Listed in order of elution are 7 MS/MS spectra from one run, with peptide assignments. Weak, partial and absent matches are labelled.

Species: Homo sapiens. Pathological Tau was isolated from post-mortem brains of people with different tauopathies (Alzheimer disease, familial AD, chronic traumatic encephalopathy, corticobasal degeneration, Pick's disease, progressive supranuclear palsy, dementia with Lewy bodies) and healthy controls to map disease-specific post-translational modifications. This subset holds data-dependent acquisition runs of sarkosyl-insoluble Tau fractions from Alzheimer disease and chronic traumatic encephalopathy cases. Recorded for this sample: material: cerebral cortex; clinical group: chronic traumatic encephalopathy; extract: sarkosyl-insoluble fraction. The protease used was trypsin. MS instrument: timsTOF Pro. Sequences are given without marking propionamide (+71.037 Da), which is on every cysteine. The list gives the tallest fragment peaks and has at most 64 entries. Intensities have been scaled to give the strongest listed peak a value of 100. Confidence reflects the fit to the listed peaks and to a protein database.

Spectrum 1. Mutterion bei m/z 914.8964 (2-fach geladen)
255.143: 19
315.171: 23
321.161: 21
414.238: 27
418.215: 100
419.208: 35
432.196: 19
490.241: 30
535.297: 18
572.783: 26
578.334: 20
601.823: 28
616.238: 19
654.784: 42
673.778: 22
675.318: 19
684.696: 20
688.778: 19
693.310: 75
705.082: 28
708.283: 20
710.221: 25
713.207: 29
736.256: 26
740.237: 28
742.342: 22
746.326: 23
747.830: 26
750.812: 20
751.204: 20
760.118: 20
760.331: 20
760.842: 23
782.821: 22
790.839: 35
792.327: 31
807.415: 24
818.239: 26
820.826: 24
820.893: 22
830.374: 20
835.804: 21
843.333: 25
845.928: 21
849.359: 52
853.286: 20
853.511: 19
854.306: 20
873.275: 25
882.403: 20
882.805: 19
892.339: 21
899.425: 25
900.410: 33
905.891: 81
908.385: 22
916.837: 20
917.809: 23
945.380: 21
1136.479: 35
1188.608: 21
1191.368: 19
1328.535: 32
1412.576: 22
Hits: {"KGEVSCCWTCTPCK": "secure, 99%"}
Elemental formula: C75H121N21O24S4 | Explained intensity: 26% | Residues whose order the peaks leave open: K1-E3, W8-T9, C10-T11, C13-K14
Fragment matches: b3 = 315.171 | y2 = 321.161 | b4 = 414.238 | y3 = 418.215 | b6 = 675.318 | y5 = 693.310 | y10^2 = 708.283 | b7 = 849.359 | p-18^2 = 905.891 | y9 = 1328.535

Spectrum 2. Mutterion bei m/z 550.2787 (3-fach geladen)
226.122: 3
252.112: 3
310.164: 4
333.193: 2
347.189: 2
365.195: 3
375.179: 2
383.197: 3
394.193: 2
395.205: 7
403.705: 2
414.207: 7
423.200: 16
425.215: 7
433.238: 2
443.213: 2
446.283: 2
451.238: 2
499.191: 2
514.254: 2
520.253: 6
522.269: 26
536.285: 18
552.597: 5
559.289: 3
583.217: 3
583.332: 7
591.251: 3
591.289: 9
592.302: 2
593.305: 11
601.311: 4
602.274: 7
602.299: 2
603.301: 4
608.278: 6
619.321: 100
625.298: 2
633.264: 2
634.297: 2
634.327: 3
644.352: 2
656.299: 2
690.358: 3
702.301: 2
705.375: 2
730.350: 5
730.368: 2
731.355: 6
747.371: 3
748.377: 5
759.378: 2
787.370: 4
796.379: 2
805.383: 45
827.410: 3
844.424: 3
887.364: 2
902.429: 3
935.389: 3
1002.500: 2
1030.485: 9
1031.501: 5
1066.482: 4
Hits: {"HNIQDEDTIHIWK": "probable, 90%"}
Elemental formula: C73H109N21O23 | Explained intensity: 12% | Residues whose order the peaks leave open: H1-N2, Q4-D5, E6-I9, W12-K13
Fragment matches: b2 = 252.112 | y2 = 333.193 | b3-18 = 347.189 | b3 = 365.195 | y3 = 446.283 | y4 = 583.332 | b5-17 = 591.251 | b10^2 = 602.274 | b5 = 608.278 | y10-17^2 = 634.297 | y11-18^2 = 690.358 | y12-18^2 = 747.371 | b8-18 = 935.389 | b9 = 1066.482

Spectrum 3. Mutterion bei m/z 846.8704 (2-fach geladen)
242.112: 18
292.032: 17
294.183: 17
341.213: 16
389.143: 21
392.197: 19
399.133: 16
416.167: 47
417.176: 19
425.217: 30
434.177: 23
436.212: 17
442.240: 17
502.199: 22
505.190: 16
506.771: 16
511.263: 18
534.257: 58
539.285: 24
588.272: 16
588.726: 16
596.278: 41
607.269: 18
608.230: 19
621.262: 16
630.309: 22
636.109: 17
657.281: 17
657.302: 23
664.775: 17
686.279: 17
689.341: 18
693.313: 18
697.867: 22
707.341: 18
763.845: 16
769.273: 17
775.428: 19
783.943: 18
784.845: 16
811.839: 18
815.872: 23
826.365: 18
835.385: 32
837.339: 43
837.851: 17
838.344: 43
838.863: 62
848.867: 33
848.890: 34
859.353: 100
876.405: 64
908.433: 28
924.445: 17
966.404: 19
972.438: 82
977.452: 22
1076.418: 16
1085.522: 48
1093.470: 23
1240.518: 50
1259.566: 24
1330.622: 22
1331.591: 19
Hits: {"M(ox)QSACLLSDM(ox)ESFK": "secure, 99%"}
Elemental formula: C69H113N17O26S3 | Explained intensity: 31% | Residues whose order the peaks leave open: M1-S3, S8-D9, M10-S12, F13-K14
Fragment matches: y2 = 294.183 | b4-18 = 416.167 | b4 = 434.177 | y9-18^2 = 534.257 | y5 = 657.281 | b6-64 = 657.302 | p-18^2 = 837.851 | p-17^2 = 838.344 | y7 = 859.353 | y8 = 972.438 | y9 = 1085.522 | y10 = 1259.566 | y11 = 1330.622

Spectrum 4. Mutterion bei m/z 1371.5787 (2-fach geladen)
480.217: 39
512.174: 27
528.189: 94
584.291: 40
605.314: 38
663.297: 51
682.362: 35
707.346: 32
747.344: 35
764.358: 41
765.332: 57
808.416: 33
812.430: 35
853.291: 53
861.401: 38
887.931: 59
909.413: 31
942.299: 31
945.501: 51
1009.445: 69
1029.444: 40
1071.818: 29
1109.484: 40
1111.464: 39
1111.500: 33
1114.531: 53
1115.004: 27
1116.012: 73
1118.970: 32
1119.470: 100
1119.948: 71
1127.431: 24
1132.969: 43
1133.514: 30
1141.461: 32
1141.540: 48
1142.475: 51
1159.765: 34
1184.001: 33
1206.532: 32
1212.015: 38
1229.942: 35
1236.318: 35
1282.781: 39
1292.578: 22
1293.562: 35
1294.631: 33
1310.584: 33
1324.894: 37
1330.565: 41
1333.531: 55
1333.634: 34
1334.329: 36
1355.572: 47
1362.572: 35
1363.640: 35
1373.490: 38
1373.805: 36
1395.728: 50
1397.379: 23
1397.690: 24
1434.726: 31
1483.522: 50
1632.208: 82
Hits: {"SAYGFHTASSCFWDTTSDGTCTVR": "probable, 90%"}
Elemental formula: C117H168N32O41S2 | Explained intensity: 12% | Residues whose order the peaks leave open: S1-A2, Y3-H6, T7-S10, C11-F12, W13-D14, S17-D18, G19-R24
Fragment matches: b6 = 663.297 | y6 = 707.346 | y8 = 909.413 | b10 = 1009.445 | y10 = 1111.500 | y22^2 = 1292.578 | b12 = 1330.565 | p-18^2 = 1362.572

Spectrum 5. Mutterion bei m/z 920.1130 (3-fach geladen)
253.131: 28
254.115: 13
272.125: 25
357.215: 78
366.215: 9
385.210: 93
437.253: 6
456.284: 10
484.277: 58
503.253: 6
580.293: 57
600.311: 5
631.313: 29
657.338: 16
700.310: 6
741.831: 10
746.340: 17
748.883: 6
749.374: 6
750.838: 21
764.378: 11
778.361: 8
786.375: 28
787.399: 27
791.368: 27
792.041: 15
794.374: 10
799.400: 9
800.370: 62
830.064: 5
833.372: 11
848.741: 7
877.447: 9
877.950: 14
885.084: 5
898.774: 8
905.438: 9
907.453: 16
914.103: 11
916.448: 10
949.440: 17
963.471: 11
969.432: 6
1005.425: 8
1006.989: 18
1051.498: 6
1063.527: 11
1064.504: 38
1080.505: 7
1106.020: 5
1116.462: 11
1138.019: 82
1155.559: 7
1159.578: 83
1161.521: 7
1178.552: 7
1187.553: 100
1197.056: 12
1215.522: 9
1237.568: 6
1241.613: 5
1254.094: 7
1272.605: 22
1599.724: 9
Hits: {"VPATALCVFDAHDGEVNAVQFSPGSR": "uncertain, 55%", "anything else": "uncertain, 45%"}
Fragment matches: y5 = 503.253 | y15-18^2 = 791.368 | y15^2 = 800.370 | y8 = 877.447 | p-18^3 = 914.103 | b11 = 1159.578 | y23-17^2 = 1237.568 | y24-18^2 = 1272.605 | y15 = 1599.724

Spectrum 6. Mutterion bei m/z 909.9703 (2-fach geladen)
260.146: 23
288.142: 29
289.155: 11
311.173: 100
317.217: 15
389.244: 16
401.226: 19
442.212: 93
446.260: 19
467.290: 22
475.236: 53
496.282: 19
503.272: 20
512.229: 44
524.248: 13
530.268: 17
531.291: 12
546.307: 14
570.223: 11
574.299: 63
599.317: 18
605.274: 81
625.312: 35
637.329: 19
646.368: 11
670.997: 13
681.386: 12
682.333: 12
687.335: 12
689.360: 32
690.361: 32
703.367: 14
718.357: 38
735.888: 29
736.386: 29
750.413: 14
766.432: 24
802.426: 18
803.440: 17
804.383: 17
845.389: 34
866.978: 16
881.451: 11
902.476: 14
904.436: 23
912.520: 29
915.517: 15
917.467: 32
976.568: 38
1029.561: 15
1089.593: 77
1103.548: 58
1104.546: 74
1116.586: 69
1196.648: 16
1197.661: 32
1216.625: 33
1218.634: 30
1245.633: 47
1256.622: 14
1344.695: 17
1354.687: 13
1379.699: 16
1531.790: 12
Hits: {"CIIEAEPLEIIYDAR": "probable, 90%"}
Elemental formula: C81H131N19O26S | Explained intensity: 14% | Residues whose order the peaks leave open: C1-I2, P7-E9, Y12-R15
Fragment matches: a2 = 260.146 | b2 = 288.142 | b3 = 401.226 | y4 = 524.248 | b4 = 530.268 | y5 = 637.329 | y6 = 750.413 | y9 = 1089.593 | y10 = 1218.634 | y13 = 1531.790

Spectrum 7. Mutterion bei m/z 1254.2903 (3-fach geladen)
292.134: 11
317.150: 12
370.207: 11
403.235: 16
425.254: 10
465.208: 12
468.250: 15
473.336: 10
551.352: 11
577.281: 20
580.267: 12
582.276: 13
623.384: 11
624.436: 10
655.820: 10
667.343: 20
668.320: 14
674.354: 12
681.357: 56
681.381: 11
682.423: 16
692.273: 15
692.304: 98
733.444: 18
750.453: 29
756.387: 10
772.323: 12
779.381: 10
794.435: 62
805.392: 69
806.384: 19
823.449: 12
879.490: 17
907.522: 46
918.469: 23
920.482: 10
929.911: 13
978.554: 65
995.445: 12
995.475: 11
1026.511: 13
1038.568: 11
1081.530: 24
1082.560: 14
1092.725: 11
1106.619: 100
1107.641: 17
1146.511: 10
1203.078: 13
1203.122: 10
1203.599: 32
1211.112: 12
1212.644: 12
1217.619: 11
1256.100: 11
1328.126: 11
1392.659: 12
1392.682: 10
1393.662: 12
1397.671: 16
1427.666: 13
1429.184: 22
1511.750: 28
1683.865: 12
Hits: {"VQEPGAVLLAQPGEALAEASGDFISTQYILDCVER": "probable, 90%"}
Elemental formula: C165H262N42O56S | Explained intensity: 49% | Residues whose order the peaks leave open: V1-V7, P12-I24, T26-Q27, V33-R35
Fragment matches: y3 = 403.235 | int(PGAVLL) = 551.352 | y4 = 577.281 | y10^2 = 655.820 | b7 = 681.357 | y5 = 692.304 | b8 = 794.435 | y6 = 805.392 | b9 = 907.522 | y7 = 918.469 | b10 = 978.554 | y8 = 1081.530 | b11 = 1106.619 | y24^2 = 1328.126 | y11 = 1397.671 | y26^2 = 1427.666